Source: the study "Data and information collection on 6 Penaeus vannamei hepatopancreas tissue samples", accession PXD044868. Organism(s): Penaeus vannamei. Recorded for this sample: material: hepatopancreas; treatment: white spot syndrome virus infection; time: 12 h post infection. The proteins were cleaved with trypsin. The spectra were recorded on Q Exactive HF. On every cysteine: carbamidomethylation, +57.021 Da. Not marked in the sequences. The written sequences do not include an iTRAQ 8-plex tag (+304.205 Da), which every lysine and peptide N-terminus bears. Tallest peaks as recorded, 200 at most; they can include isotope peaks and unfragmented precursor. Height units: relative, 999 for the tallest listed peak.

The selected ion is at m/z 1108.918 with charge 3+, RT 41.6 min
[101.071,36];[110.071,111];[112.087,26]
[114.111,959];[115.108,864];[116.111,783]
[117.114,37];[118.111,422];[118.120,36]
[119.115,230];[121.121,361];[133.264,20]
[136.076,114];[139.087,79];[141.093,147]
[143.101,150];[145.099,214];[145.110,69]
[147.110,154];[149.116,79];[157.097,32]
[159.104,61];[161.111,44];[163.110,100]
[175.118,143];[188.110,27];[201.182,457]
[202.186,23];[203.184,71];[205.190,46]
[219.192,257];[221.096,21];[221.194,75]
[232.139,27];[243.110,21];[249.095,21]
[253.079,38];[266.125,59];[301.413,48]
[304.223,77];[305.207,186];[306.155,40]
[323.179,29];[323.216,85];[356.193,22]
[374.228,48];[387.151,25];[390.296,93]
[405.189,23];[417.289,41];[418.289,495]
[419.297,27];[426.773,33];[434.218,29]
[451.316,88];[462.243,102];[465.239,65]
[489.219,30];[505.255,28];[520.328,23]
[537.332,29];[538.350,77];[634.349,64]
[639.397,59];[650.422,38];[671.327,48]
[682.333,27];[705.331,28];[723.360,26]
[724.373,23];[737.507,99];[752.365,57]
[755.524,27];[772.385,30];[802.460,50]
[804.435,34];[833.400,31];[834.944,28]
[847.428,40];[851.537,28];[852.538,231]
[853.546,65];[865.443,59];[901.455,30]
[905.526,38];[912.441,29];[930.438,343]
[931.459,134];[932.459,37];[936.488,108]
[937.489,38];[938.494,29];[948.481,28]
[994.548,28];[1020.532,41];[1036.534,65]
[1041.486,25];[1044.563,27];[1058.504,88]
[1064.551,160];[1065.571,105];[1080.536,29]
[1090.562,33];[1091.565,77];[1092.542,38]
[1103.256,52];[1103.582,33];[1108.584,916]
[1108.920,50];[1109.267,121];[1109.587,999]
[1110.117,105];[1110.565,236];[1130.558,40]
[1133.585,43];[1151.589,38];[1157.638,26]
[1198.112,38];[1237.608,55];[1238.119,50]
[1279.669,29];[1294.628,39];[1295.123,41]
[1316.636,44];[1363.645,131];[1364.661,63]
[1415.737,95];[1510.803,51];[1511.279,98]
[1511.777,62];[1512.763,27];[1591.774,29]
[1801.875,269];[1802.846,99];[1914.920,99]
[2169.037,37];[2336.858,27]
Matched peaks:
114.11: tag reporter
115.11: tag reporter
116.11: tag reporter
118.11: tag reporter
121.12: tag reporter
852.54: b2
119.12: tag reporter
136.08: imm Y
737.51: b1
1415.74: y9
451.32: y1
538.35: y2
853.55: b2 M+1
639.40: y3
802.46: y4
1108.92: p+++
1295.12: y19++ M+1
1294.63: y19++
1198.11: b15++
117.11: tag reporter
118.12: tag reporter
101.07: imm Q
426.77: b2++
834.94: b9++
1044.56: y6
112.09: imm R-NH3
1157.64: y7
Putative peptide: KN[Deamidated]AESERDELQEELNQYTSK 0.40; or something else 0.60
Measured neutral mass: 3323.732 Da